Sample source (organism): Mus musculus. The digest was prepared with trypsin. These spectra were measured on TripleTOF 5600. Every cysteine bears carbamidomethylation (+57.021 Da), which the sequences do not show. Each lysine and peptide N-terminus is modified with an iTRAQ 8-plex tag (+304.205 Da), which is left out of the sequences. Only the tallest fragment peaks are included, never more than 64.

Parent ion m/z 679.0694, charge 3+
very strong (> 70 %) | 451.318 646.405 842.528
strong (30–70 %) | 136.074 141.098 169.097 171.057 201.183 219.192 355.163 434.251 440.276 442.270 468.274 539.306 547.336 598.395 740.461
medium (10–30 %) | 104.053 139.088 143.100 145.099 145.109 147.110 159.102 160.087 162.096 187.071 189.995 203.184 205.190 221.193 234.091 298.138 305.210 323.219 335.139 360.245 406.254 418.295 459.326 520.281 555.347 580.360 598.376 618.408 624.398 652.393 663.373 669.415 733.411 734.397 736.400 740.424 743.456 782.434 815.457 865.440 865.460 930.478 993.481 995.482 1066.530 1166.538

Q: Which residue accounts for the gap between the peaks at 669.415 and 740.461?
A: Subtraction gives 71.046, which matches the residue mass of alanine (A) (71.037).

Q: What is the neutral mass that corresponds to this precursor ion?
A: Applying (m/z − 1.00728) × 3 yields 2034.186 Da.

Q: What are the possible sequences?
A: EIVPVPAEGVAAFK - 99%

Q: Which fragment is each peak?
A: 298.138: PAE internal, 305.210: intact tag, 406.254: a1+, 434.251: b1+, 451.318: y1+, 547.336: b2+, 598.395: y2+, 618.408: a3+, 646.405: b3+, 652.393: y3-NH3+, 669.415: y3+, 740.461: y4+, 743.456: b4+, 842.528: b5+

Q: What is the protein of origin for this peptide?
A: E3 ubiquitin-protein ligase TRIM56 (Trim56, Q80VI1), residues 61 to 74.

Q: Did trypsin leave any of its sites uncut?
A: No missed cleavages.

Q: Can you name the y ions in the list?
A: y1, y2, y3 and y4.

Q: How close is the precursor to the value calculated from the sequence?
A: Calculated m/z 679.0731 implies an error of -5.5 ppm.